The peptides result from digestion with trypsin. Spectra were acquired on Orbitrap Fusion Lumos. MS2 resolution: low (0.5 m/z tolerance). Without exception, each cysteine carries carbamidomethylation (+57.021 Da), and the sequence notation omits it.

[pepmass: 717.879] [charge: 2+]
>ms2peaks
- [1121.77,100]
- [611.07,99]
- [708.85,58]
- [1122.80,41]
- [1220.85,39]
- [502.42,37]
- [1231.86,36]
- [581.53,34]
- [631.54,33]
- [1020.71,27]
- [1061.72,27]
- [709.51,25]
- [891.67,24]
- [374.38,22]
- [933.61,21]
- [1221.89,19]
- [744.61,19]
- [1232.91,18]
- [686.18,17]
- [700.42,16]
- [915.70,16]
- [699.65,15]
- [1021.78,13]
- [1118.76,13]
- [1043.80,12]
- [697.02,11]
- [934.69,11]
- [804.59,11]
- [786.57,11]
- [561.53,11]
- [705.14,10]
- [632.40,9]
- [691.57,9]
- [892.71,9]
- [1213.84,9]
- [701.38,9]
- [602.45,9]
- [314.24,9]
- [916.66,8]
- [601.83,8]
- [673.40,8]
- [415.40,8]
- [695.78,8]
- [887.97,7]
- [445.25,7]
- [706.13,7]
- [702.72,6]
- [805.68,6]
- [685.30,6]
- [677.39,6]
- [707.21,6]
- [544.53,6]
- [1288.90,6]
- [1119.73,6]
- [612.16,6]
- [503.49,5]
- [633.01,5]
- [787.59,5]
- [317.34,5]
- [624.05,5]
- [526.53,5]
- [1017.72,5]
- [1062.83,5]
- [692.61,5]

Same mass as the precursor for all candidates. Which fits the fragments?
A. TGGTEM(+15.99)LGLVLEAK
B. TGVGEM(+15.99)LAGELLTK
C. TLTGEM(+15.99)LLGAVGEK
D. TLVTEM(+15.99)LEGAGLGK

The answer is D.

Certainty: confident, 99%
Matched peaks:
ion	m/z
y(3)	317.34
y(4)	374.38
y(6)	502.42
y(7)	631.54
y(8)	744.61
y(9)	891.67
y(10)	1020.71
y(11)	1121.77
y(11)^2+	561.53
y(12)	1220.85
y(12)^2+	611.07
b(4)	415.40
b(5)	544.53
b(6)	691.57
b(7)	804.59
b(8)	933.61
b(10)	1061.72
b(11)	1118.76
b(12)	1231.86
b(13)	1288.90
b(5)-H2O	526.53
b(7)-H2O	786.57
b(8)-H2O	915.70
b(10)-H2O	1043.80
b(12)-H2O	1213.84
precursor-H2O^2+	708.85
y(6) isotope	503.49
y(7) isotope	632.40
b(6) isotope	692.61
b(7) isotope	805.68
y(9) isotope	892.71
b(8)-H2O isotope	916.66
b(8) isotope	934.69
y(10) isotope	1021.78
b(10) isotope	1062.83
b(11) isotope	1119.73
y(11) isotope	1122.80
y(12) isotope	1221.89
b(12) isotope	1232.91